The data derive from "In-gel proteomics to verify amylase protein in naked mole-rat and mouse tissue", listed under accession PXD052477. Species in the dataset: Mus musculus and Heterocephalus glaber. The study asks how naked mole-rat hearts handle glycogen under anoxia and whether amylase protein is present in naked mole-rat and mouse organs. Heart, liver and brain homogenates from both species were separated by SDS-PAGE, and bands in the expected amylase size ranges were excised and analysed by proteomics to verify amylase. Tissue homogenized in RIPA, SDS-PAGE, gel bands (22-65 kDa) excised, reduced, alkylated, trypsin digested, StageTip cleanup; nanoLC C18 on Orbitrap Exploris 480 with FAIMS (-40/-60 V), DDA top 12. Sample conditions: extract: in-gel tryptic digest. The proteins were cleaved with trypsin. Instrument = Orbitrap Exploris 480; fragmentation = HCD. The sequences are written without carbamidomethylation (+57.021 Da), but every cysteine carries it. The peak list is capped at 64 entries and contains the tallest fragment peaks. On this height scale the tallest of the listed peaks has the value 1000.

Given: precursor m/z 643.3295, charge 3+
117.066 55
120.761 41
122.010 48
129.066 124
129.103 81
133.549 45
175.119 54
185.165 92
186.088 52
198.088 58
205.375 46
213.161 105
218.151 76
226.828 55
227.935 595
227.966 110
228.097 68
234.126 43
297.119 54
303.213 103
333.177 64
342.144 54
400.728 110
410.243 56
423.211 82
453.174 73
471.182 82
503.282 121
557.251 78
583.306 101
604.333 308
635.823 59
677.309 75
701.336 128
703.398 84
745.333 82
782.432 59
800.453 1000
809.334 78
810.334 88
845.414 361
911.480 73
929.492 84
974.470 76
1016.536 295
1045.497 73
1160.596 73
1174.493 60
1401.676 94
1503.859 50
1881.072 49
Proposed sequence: LVNTVPSATAEPAGDSDKR
Match confidence: very high
Molecular formula: C80H134N24O31 | Precursor mass error: +1.0 ppm | Protein: Probable cysteine--tRNA ligase, mitochondrial (Cars2, G3X975) | Protein positions: 192-210 | Organism: Mus musculus | Neutral mass: 1926.967 Da | Residues the ladder does not order: L1-V2, N3-V5, P6-A8, P12-A13, G14-D17
Assignments:
117.066 55 [unassigned]
120.761 41 [unassigned]
122.010 48 [unassigned]
129.066 124 [unassigned]
129.103 81 [unassigned]
133.549 45 [unassigned]
175.119 54 [y1]
185.165 92 [a2]
186.088 52 [unassigned]
198.088 58 [unassigned]
205.375 46 [unassigned]
213.161 105 [b2]
218.151 76 [unassigned]
226.828 55 [unassigned]
227.935 595 [unassigned]
227.966 110 [unassigned]
228.097 68 [unassigned]
234.126 43 [unassigned]
297.119 54 [unassigned]
303.213 103 [y2]
333.177 64 [unassigned]
342.144 54 [unassigned]
400.728 110 [unassigned]
410.243 56 [b4-H2O]
423.211 82 [y8 2+]
453.174 73 [unassigned]
471.182 82 [unassigned]
503.282 121 [unassigned]
557.251 78 [unassigned]
583.306 101 [unassigned]
604.333 308 [unassigned]
635.823 59 [unassigned]
677.309 75 [y6]
701.336 128 [y14 2+]
703.398 84 [unassigned]
745.333 82 [unassigned]
782.432 59 [b8]
800.453 1000 [unassigned]
809.334 78 [unassigned]
810.334 88 [unassigned]
845.414 361 [y8]
911.480 73 [unassigned]
929.492 84 [unassigned]
974.470 76 [y9]
1016.536 295 [unassigned]
1045.497 73 [y10]
1160.596 73 [unassigned]
1174.493 60 [unassigned]
1401.676 94 [y14]
1503.859 50 [unassigned]
1881.072 49 [unassigned]